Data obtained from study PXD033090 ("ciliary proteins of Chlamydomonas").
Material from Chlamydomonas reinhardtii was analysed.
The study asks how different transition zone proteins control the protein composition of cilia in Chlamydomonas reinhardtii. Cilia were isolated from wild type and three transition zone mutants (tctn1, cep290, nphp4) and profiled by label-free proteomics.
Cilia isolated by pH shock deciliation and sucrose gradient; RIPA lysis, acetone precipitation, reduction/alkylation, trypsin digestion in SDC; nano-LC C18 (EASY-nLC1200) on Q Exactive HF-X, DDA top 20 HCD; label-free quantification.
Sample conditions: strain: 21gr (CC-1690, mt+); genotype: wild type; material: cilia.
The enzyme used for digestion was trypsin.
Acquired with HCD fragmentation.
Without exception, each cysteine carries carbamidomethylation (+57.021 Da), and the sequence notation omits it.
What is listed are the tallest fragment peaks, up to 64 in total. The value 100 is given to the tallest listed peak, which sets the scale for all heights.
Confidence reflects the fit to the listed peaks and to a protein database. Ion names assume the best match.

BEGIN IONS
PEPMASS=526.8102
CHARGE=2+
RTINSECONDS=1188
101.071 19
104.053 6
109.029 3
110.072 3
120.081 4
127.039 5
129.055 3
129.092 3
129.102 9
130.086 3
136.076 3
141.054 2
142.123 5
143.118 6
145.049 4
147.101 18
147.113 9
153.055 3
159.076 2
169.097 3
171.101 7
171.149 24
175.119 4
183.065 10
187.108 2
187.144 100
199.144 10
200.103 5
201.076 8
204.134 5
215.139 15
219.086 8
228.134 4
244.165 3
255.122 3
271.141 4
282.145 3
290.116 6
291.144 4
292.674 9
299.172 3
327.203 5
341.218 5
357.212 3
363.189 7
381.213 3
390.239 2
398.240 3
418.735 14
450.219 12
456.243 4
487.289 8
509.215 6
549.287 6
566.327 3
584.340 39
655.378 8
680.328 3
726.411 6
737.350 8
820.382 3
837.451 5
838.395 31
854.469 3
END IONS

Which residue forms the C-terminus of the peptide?
Lysine, K.

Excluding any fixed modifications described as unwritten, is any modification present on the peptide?
No, none to report.

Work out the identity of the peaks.
| m/z | ion |
|---|---|
| 101.071 | imm(Q) |
| 129.102 | y1-H2O |
| 130.086 | y1-NH3 |
| 147.113 | y1 |
| 171.149 | a2 |
| 187.108 | y2-NH3 |
| 199.144 | b2 |
| 204.134 | y2 |
| 271.141 | QAA internal |
| 282.145 | PPS internal |
| 292.674 | y6^2 |
| 299.172 | VQA internal |
| 327.203 | b3 |
| 381.213 | b4-NH3 |
| 390.239 | y4 |
| 398.240 | b4 |
| 418.735 | y9-H2O^2 |
| 487.289 | y5 |
| 566.327 | b6 |
| 584.340 | y6 |
| 655.378 | y7 |
| 726.411 | y8 |
| 837.451 | y9-NH3 |
| 854.469 | y9 |

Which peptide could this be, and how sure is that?
1. VVQAAPPSVGK: 99%

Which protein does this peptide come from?
Uncharacterized protein (CHLRE_07g350350v5, A8IU61), residues 36 to 46.